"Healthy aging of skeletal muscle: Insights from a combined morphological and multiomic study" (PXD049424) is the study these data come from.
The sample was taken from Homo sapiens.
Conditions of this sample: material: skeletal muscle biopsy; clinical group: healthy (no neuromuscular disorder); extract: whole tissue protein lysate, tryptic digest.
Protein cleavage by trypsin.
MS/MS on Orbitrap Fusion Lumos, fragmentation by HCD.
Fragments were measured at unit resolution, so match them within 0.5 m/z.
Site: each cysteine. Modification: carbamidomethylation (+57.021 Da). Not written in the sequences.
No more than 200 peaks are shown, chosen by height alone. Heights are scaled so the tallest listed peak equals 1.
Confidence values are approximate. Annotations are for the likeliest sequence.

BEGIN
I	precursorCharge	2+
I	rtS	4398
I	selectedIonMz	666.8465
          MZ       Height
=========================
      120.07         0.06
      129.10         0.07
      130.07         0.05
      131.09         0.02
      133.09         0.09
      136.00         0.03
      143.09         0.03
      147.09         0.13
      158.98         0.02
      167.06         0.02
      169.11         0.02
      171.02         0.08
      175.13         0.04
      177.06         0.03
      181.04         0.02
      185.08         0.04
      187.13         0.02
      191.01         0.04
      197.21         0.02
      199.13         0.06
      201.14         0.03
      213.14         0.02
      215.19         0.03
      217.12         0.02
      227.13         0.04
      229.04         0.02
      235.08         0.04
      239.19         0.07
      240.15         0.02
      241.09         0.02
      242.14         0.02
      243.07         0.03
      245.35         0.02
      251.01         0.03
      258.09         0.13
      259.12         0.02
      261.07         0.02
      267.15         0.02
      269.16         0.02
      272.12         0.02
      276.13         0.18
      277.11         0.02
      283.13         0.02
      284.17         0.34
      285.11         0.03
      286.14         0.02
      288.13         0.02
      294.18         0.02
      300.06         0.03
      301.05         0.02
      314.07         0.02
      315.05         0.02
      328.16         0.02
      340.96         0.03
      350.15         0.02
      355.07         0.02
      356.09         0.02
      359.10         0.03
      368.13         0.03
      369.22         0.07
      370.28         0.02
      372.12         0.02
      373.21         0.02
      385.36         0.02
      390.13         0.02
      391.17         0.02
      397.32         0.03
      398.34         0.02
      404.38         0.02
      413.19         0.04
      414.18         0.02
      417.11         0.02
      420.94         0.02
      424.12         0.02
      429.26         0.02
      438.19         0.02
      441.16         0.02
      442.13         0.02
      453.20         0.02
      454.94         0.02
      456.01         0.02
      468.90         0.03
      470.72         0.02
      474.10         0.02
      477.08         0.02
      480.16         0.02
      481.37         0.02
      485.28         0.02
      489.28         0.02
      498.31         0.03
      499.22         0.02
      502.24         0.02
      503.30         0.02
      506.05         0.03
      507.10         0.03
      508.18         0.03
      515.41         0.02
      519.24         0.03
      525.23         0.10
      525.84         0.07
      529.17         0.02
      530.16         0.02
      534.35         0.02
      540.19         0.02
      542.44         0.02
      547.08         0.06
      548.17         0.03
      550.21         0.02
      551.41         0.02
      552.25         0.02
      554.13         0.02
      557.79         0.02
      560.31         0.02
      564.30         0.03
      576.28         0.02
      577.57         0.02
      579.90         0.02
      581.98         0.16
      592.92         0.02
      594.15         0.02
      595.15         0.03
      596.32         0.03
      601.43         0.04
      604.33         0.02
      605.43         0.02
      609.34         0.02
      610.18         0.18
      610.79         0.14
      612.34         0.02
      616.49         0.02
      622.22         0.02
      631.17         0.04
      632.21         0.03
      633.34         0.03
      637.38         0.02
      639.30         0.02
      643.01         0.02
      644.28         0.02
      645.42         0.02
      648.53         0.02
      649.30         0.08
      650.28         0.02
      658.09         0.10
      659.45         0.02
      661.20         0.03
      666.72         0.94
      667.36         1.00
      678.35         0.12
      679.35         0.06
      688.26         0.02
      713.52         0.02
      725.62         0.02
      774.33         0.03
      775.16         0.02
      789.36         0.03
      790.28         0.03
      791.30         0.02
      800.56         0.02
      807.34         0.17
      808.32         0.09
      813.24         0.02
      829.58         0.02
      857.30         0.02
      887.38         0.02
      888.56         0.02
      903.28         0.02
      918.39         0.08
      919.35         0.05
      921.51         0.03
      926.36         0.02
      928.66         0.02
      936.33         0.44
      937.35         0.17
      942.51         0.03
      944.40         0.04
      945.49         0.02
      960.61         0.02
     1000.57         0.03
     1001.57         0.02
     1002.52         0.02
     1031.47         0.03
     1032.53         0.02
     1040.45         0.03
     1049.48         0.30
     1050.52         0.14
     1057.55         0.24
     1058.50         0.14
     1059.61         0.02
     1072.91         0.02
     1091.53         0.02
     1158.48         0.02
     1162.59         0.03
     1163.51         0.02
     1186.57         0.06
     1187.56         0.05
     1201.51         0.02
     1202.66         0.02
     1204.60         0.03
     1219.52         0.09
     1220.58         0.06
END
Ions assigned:
| m/z | ion |
|---|---|
| 147.09 | y1 |
| 276.13 | y2 |
| 391.17 | y3 |
| 678.35 | y5 |
| 807.34 | y6 |
| 936.33 | y7 |
| 1049.48 | y8 |
| 525.23 | y8++ |
| 1162.59 | y9 |
| 581.98 | y9++ |
| 1219.52 | y10 |
| 610.18 | y10++ |
| 171.02 | b2 |
| 284.17 | b3 |
| 397.32 | b4 |
| 942.51 | b8 |
| 1057.55 | b9 |
| 1186.57 | b10 |
| 129.10 | y1-H2O |
| 258.09 | y2-H2O |
| 789.36 | y6-H2O |
| 918.39 | y7-H2O |
| 1031.47 | y8-H2O |
| 601.43 | y10-H2O++ |
| 637.38 | b6-H2O |
| 1040.45 | b9-NH3 |
| 143.09 | a2 |
| 369.22 | a4 |
| 658.09 | prec-H2O++ |
| 679.35 | y5 13C |
| 808.32 | y6 13C |
| 937.35 | y7 13C |
| 1050.52 | y8 13C |
| 1058.50 | b9 13C |
| 1163.51 | y9 13C |
| 1187.56 | b10 13C |
| 1220.58 | y10 13C |
Rank 1: LGLLEEMRDEK (confidence 99%)
Molecular formula: C56H97N15O20S
Calculated monoisotopic mass: 1331.6755 Da
Precursor mass error: +2.2 ppm
Bond coverage: 9 of 10
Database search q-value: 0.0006
Neutral mass: 1331.678 Da
Peptide ends: one end was not made by the enzyme
Order not shown by the fragments: M7-R8